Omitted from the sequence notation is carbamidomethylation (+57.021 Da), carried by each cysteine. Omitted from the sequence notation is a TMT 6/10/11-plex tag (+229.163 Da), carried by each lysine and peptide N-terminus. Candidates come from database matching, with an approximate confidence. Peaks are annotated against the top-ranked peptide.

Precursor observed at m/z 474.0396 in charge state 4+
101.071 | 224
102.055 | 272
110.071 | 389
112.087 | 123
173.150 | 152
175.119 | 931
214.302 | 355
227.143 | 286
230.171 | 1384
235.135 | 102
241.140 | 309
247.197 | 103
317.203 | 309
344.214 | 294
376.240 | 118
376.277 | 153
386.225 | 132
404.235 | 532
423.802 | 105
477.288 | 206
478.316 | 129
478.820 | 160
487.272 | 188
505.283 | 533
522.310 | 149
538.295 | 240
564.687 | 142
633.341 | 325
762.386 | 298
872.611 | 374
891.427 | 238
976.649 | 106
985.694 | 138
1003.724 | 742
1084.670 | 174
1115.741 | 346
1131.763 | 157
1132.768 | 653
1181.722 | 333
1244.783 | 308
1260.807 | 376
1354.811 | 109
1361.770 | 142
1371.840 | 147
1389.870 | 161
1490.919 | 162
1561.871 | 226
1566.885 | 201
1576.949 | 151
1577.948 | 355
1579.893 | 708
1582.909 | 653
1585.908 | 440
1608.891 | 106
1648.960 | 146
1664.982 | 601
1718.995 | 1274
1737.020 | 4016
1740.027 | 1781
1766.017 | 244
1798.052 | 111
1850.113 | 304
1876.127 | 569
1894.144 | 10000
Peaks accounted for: immonium Q = 101.071, immonium E = 102.055, immonium R-NH3 = 112.087, y1 = 175.119, cleaved tag = 230.171, b1 = 317.203, a2 = 376.240, b2-H2O = 386.225, b2 = 404.235, a3 = 477.288, b3-H2O = 487.272, b3 = 505.283, b4 = 633.341, b5 = 762.386, y3-NH3 = 872.611, b6 = 891.427, y4-NH3 = 985.694, y5 = 1131.763, y6 = 1260.807, b8 = 1361.770, y7-NH3 = 1371.840, y9 = 1576.949
Hits:
- SSTQEEIKKR - 0.99
Modified residues: only the fixed ones
Backbone bonds with an ion: 8 of 9
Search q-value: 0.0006
From protein: Cofilin-2 (CFL2, Q9Y281)
Residues: 23-32
Organism: Homo sapiens
Observed mass: 1892.129 Da

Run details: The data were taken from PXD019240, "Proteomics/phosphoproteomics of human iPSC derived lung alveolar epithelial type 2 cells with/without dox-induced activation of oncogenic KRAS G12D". The specimen is from Homo sapiens. Sample details: strain: iPSC line with NKX2-1 GFP and SFTPC tdTomato reporters; material: iPSC-derived alveolar epithelial type 2 cells; genotype: doxycycline-inducible KRAS G12D in AAVS1; extract: whole proteome; tmt mix: doxycycline vs vehicle. Enzyme used for proteolysis: trypsin. Instrument = Q Exactive HF-X. Fragments with a clear isotope pattern were recalculated as singly charged ions.